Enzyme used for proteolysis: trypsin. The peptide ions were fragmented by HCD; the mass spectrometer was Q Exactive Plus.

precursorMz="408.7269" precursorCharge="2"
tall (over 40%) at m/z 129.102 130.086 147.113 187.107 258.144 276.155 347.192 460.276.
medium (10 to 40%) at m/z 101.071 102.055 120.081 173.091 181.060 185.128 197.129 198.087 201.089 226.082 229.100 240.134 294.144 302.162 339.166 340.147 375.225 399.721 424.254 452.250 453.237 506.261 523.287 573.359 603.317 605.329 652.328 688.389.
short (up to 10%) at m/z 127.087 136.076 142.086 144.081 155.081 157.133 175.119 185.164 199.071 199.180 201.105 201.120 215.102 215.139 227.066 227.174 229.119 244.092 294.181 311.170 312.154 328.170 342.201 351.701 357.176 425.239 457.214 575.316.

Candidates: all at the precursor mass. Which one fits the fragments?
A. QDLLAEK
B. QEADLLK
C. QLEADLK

A, sequence QDLLAEK. The b and y ion matches total 8 for A, 2 for B and 3 for C.

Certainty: secure, 99%
Annotated peaks: y1 +K at 147.113; y2 +E at 276.155; y3 +A at 347.192; y4 +L at 460.276; y5 +L at 573.359; y6 +D at 688.389; b2 +QD at 244.092; b3 +L at 357.176; y1-H2O at 129.102; y1-NH3 at 130.086; y2-H2O at 258.144; b2-H2O at 226.082; b2-NH3 at 227.066; b3-H2O at 339.166; b3-NH3 at 340.147; b4-H2O at 452.250; b4-NH3 at 453.237; b5-H2O at 523.287; b6-H2O at 652.328; a1 at 101.071; prec-H2O²⁺ at 399.721; LA-CO internal at 157.133; LA internal at 185.128; LL-CO internal at 199.180; LL internal at 227.174; DL internal at 229.119; DLL internal at 342.201; imm. E at 102.055